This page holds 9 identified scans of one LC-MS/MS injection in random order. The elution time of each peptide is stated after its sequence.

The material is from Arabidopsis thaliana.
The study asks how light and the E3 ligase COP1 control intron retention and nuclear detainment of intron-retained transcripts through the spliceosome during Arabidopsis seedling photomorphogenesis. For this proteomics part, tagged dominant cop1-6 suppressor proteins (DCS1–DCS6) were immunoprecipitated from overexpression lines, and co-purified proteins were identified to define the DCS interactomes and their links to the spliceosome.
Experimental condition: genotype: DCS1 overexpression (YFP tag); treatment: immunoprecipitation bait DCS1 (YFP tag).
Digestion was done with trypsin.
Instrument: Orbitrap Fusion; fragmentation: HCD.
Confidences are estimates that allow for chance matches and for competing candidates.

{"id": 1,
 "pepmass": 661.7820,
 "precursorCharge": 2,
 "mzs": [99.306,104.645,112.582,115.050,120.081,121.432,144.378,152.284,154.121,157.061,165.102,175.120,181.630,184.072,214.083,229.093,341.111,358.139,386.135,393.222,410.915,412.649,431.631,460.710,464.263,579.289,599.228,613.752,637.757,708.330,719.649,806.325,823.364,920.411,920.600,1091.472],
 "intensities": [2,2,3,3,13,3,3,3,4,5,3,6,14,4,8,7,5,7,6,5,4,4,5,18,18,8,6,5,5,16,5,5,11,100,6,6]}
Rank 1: SSGGNPDEDAAFR (prob. 99%)
Assigned peaks: 115.050 [GG internal] | 120.081 [Imm-F] | 157.061 [b2-H2O+] | 175.120 [y1+] | 214.083 [b3-H2O+] | 229.093 [GGN internal] | 386.135 [b5-NH3+] | 393.222 [y3+] | 460.710 [y8++] | 464.263 [y4+] | 579.289 [y5+] | 599.228 [PDEDAA internal] | 708.330 [y6+] | 806.325 [y7-NH3+] | 823.364 [y7+] | 920.411 [y8+] | 1091.472 [y10+]
RT (min): 28.6

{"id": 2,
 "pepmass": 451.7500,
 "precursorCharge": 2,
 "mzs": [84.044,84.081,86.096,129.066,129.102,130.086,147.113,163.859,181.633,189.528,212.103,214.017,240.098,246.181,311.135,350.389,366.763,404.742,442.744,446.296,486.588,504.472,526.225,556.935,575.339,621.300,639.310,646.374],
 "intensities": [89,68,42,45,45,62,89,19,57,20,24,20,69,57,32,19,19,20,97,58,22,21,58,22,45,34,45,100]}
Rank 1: QQAESLVK (prob. 99%)
Assigned peaks: 84.044 [Imm-E-H2O] | 84.081 [Imm-K-NH3] | 86.096 [Imm-L/I] | 129.102 [y1-H2O+] | 130.086 [y1-NH3+] | 147.113 [y1+] | 240.098 [b2-NH3+] | 246.181 [y2+] | 311.135 [b3-NH3+] | 442.744 [prec-H2O++] | 446.296 [y4+] | 526.225 [b5-H2O+] | 575.339 [y5+] | 639.310 [b6-H2O+] | 646.374 [y6+]
RT (min): 20.5

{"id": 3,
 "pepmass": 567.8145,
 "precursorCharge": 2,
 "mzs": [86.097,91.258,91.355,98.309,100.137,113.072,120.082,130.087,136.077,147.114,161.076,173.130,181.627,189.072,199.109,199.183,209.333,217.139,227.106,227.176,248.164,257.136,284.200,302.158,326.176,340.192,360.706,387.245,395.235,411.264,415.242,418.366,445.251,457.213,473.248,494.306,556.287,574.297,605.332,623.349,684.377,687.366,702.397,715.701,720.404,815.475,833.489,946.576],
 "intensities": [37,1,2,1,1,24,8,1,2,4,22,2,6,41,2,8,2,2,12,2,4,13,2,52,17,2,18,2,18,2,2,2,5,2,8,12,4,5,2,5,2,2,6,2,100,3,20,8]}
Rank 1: GMLLPEVFTK (prob. 99%)
Assigned peaks: 86.097 [Imm-L/I] | 120.082 [Imm-F] | 130.087 [y1-NH3+] | 147.114 [y1+] | 161.076 [a2+] | 189.072 [b2+] | 199.109 [PE-CO internal] | 227.106 [PE internal] | 248.164 [y2+] | 302.158 [b3+] | 326.176 [PEV internal] | 340.192 [LPE internal] | 360.706 [y6++] | 395.235 [y3+] | 415.242 [b4+] | 473.248 [PEVF internal] | 494.306 [y4+] | 574.297 [PEVFT internal] | 623.349 [y5+] | 702.397 [y6-H2O+] | 720.404 [y6+] | 815.475 [y7-H2O+] | 833.489 [y7+] | 946.576 [y8+]
RT (min): 96.0

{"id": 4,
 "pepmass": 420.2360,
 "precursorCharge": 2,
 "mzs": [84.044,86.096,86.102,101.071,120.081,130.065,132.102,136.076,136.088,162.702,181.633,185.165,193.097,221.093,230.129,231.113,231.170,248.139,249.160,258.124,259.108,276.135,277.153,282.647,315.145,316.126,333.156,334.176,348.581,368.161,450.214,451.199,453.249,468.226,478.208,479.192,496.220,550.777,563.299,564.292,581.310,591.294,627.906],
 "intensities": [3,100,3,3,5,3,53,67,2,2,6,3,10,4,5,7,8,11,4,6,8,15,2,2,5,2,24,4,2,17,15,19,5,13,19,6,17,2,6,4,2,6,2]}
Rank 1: QFGYIVL (prob. 98%)
Assigned peaks: 84.044 [Imm-Q-NH3] | 86.096 [Imm-L/I] | 101.071 [a1+] | 120.081 [Imm-F] | 132.102 [y1+] | 136.076 [Imm-Y] | 193.097 [GY-CO internal] | 221.093 [GY internal] | 231.170 [y2+] | 248.139 [a2+] | 249.160 [YI-CO internal] | 258.124 [b2-H2O+] | 259.108 [b2-NH3+] | 276.135 [b2+] | 277.153 [YI internal] | 315.145 [b3-H2O+] | 316.126 [b3-NH3+] | 333.156 [b3+] | 334.176 [GYI internal] | 368.161 [FGY internal] | 468.226 [a4+] | 478.208 [b4-H2O+] | 479.192 [b4-NH3+] | 496.220 [b4+] | 591.294 [b5-H2O+]
RT (min): 104.6

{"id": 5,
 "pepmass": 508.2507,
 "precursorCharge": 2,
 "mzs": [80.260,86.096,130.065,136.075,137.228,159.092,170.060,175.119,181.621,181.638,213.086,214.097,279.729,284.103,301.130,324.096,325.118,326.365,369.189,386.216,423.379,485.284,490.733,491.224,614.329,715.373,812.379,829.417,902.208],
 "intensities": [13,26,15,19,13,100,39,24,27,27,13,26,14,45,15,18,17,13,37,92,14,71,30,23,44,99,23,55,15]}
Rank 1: WNTEVPNR (prob. 99%)
Assigned peaks: 159.092 [Imm-W] | 175.119 [y1+] | 284.103 [b2-NH3+] | 301.130 [b2+] | 369.189 [y3-NH3+] | 386.216 [y3+] | 485.284 [y4+] | 614.329 [y5+] | 715.373 [y6+] | 829.417 [y7+]
RT (min): 35.5

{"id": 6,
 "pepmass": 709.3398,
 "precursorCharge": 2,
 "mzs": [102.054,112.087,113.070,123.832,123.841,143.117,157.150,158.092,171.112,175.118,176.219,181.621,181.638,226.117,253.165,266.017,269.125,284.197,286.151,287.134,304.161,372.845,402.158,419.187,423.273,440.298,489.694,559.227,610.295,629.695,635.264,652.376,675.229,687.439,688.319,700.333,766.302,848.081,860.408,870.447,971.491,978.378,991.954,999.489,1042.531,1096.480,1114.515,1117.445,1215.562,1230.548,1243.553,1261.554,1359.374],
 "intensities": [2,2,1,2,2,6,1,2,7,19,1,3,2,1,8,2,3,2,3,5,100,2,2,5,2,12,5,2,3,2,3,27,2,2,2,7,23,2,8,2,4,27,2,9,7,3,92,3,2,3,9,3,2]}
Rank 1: AVLRPDMSEDER (prob. 99%)
Assigned peaks: 102.054 [Imm-E] | 112.087 [Imm-R-NH3] | 143.117 [a2+] | 158.092 [y1-NH3+] | 171.112 [b2+] | 175.118 [y1+] | 284.197 [b3+] | 286.151 [y2-H2O+] | 287.134 [y2-NH3+] | 304.161 [y2+] | 402.158 [y3-NH3+] | 419.187 [y3+] | 423.273 [b4-NH3+] | 440.298 [b4+] | 489.694 [y8++] | 559.227 [y9-NH3++] | 635.264 [y5+] | 652.376 [b6+] | 675.229 [PDMSED internal] | 700.333 [prec-H2O++] | 766.302 [y6+] | 870.447 [b8+] | 971.491 [a9+] | 978.378 [y8+] | 999.489 [b9+] | 1114.515 [b10+] | 1117.445 [y9-NH3+] | 1215.562 [a11+] | 1230.548 [y10-NH3+] | 1243.553 [b11+]
RT (min): 34.5

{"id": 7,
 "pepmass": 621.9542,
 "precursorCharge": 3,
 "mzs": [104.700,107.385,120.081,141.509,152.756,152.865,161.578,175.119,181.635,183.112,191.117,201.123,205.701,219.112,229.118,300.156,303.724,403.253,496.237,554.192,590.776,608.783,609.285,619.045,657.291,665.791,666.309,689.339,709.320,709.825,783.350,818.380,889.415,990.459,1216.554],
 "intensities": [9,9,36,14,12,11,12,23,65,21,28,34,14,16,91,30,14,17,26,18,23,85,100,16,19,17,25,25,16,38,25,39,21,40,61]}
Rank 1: LDAFSNPETAEHFTER (prob. 99%)
Assigned peaks: 120.081 [Imm-F] | 175.119 [y1+] | 191.117 [AF-CO internal] | 201.123 [a2+] | 219.112 [AF internal] | 229.118 [b2+] | 300.156 [b3+] | 608.783 [y10++] | 609.285 [y10++ 13C] | 657.291 [y11-NH3++] | 689.339 [y5+] | 709.320 [y12++] | 818.380 [y6+] | 889.415 [y7+] | 990.459 [y8+] | 1216.554 [y10+]
RT (min): 66.4

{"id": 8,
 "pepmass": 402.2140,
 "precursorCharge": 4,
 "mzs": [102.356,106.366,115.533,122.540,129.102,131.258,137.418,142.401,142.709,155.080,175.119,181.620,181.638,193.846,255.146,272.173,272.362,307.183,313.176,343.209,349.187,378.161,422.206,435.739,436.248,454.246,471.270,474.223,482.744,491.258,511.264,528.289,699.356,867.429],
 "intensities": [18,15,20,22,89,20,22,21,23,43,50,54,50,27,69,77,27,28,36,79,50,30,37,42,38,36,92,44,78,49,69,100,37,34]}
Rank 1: KEDTPKPGQPGQAPR (prob. 99%)
Assigned peaks: 175.119 [y1+] | 255.146 [y2-NH3+] | 272.173 [y2+] | 313.176 [y6++] | 343.209 [y3+] | 454.246 [y9++] | 471.270 [y4+] | 474.223 [b4+] | 482.744 [b9-NH3++] | 491.258 [b9++] | 511.264 [y5-NH3+] | 528.289 [y5+] | 699.356 [b6+]
RT (min): 15.9

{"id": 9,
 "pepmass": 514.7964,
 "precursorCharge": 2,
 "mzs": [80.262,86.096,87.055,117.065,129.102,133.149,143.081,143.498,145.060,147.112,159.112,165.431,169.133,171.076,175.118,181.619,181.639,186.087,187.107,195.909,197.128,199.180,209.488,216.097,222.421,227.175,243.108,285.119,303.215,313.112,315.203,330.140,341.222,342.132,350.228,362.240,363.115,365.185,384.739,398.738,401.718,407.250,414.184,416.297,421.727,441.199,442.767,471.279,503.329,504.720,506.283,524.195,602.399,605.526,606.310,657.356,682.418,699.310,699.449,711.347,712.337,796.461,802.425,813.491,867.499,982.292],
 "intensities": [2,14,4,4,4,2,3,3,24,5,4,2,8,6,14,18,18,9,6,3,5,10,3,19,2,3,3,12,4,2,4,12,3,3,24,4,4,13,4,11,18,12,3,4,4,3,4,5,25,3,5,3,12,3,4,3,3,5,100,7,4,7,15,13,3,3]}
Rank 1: SGANPVSLKR (prob. 99%)
Assigned peaks: 86.096 [Imm-L/I] | 87.055 [Imm-N] | 117.065 [a2+] | 145.060 [b2+] | 159.112 [VS-CO internal] | 169.133 [PV-CO internal] | 175.118 [y1+] | 186.087 [AN internal] | 187.107 [VS internal] | 197.128 [PV internal] | 216.097 [b3+] | 243.108 [GAN internal] | 303.215 [y2+] | 313.112 [b4-NH3+] | 330.140 [b4+] | 341.222 [y6-H2O++] | 350.228 [y6++] | 398.738 [y7-NH3++] | 407.250 [y7++] | 416.297 [y3+] | 442.767 [y8++] | 471.279 [y9++] | 503.329 [y4+] | 506.283 [prec-NH3++] | 602.399 [y5+] | 682.418 [y6-NH3+] | 699.449 [y6+] | 796.461 [y7-NH3+] | 813.491 [y7+] | 867.499 [y8-NH3+]
RT (min): 20.7